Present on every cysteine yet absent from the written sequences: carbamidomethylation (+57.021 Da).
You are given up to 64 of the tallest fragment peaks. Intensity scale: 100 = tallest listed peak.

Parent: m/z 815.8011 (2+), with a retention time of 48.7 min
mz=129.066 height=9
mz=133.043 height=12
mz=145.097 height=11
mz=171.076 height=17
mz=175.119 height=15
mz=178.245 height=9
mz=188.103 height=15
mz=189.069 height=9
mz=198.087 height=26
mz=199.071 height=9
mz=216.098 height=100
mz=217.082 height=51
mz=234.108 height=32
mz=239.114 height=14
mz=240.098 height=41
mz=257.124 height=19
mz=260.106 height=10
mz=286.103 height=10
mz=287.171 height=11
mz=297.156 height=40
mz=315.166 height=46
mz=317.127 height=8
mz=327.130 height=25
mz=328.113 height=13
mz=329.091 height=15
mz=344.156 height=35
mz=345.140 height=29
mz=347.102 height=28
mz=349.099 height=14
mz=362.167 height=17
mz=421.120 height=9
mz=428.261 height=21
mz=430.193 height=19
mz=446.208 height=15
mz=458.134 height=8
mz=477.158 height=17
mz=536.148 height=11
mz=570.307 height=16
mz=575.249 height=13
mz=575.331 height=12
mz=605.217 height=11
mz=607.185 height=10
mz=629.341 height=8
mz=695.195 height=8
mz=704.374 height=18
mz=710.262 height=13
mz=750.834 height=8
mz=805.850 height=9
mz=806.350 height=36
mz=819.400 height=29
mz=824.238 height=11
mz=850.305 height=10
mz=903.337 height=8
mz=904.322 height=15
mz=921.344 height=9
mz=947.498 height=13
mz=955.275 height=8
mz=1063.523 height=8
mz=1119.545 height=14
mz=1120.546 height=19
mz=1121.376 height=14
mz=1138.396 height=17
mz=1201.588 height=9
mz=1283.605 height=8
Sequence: NTVMECDACGMQQS (confident)
Elemental formula: C60H99N19O26S4
Calculated mass: 1629.5891 Da
Precursor error: -0.9 ppm
Matched intensity: 58%
Cleavages seen: 9 of 13
From protein: Cartilage oligomeric matrix protein (COMP, P49747)
Position in protein: 64-77
Taxon: Homo sapiens
Neutral mass: 1629.588 Da
Peptide ends: one end was not made by the enzyme
Residues whose order the peaks leave open: N1-T2, C6-D7, C9-G10, Q13-S14
Ions assigned: Imm-C(cam) (133.043), a2 (188.103), int(GM) (189.069), b2-H2O (198.087), b2-NH3 (199.071), b2 (216.098), y2-NH3 (217.082), y2 (234.108), int(QQ) (257.124), int(MQ) (260.106), a3 (287.171), b3-H2O (297.156), b3 (315.166), int(GMQ) (317.127), y3-H2O (344.156), y3-NH3 (345.140), int(CDA) (347.102), int(CGM) (349.099), y3 (362.167), int(MEC) (421.120), b4 (446.208), int(CGMQ) (477.158), int(MECD) (536.148), b5 (575.249), y6 (710.262), b7 (850.305), b8-H2O (903.337), b8-NH3 (904.322), b8 (921.344), b10-NH3 (1121.376), b10 (1138.396)

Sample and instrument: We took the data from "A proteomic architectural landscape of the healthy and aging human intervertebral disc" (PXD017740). The specimen is from Homo sapiens. Conditions of this sample: material: intervertebral disc; extract: 4M guanidine hydrochloride extract, tryptic peptides; fraction: high pH reversed-phase fraction 2. Protease used: trypsin. Mass spectrometer: Orbitrap Fusion Lumos. Fragmentation method: HCD.